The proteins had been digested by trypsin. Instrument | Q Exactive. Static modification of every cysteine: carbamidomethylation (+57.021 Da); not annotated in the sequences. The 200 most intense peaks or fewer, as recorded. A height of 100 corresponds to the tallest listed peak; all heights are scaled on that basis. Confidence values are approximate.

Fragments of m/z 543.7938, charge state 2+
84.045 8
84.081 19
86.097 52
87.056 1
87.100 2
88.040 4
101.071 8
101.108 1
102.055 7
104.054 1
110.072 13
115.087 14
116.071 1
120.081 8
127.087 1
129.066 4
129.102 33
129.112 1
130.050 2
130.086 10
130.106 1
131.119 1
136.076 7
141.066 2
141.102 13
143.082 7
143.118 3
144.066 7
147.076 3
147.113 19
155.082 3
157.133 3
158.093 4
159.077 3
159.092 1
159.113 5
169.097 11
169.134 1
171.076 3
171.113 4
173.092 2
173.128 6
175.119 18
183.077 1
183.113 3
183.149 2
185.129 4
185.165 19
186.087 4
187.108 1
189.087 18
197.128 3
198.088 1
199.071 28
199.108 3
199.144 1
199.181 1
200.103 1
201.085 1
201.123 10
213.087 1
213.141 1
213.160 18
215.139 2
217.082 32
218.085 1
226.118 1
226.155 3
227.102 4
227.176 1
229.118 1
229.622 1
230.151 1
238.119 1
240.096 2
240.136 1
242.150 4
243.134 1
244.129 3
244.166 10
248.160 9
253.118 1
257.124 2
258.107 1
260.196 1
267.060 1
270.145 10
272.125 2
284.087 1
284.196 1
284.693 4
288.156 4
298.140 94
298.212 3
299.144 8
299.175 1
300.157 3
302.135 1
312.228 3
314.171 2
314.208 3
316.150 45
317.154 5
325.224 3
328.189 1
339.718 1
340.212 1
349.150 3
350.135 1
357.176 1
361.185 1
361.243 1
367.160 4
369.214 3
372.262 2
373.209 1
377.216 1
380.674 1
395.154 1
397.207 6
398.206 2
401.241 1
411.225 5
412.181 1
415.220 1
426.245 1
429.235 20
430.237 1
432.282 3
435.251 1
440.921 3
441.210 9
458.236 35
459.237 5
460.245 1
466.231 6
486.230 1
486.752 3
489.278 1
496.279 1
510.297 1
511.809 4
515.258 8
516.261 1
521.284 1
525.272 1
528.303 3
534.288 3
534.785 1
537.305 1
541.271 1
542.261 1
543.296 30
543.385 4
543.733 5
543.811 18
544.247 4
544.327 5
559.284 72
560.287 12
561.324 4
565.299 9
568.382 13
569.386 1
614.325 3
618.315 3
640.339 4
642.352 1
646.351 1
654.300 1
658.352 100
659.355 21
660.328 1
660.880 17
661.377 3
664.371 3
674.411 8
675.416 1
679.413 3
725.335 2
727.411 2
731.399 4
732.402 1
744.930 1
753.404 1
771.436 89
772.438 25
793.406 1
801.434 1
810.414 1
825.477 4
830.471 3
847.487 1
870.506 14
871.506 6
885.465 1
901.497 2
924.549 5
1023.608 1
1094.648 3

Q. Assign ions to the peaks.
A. y(1) at 175.119; y(3) at 361.185; y(4) at 458.236; y(5) at 559.284; y(6) at 658.352; y(7) at 771.436; y(8) at 870.506; b(2) at 217.082; b(3) at 316.150; b(4) at 429.235; b(5) at 528.303; y(1)-NH3 at 158.093; y(4)-NH3 at 441.210; y(5)-H2O at 541.271; y(6)-H2O at 640.339; y(7)-H2O^2+ at 377.216; b(2)-H2O at 199.071; b(3)-H2O at 298.140; b(4)-H2O at 411.225; b(5)-H2O at 510.297; a(1) at 88.040; a(2) at 189.087; a(3) at 288.156; a(4) at 401.241; internal PG-CO at 127.087; internal PG at 155.082; internal TP-CO at 171.113; internal TV-CO at 173.128; internal TV-H2O at 183.113; internal VL-CO at 185.165; internal TP at 199.108; internal TV at 201.123; internal VL at 213.160; internal VLV at 312.228; internal TVL at 314.208; imm(E-H2O) at 84.045; imm(L/I) at 86.097; imm(E) at 102.055; imm(R) at 129.112; imm(L/I) isotope at 87.100; b(2) isotope at 218.085; b(3)-H2O isotope at 299.144; b(3) isotope at 317.154; b(4) isotope at 430.237; y(4) isotope at 459.237; y(5) isotope at 560.287; y(6) isotope at 659.355; y(7) isotope at 772.438; y(8) isotope at 871.506

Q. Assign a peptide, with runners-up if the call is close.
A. DTVLVTPGER (confidence 0.99)

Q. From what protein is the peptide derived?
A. Multicopper oxidase CueO (EHO51_10665, A0A3G8M578, Methylocystis rosea), residues 520 to 529.

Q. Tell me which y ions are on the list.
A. y1, y3, y4, y5, y6, y7 and y8.

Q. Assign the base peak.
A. The peak at m/z 658.352 comes from y(6), that is, the last 6 residues (VTPGER), charge 1+.

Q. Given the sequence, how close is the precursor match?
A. From the calculated m/z, 543.7931, an error of +1.2 ppm follows.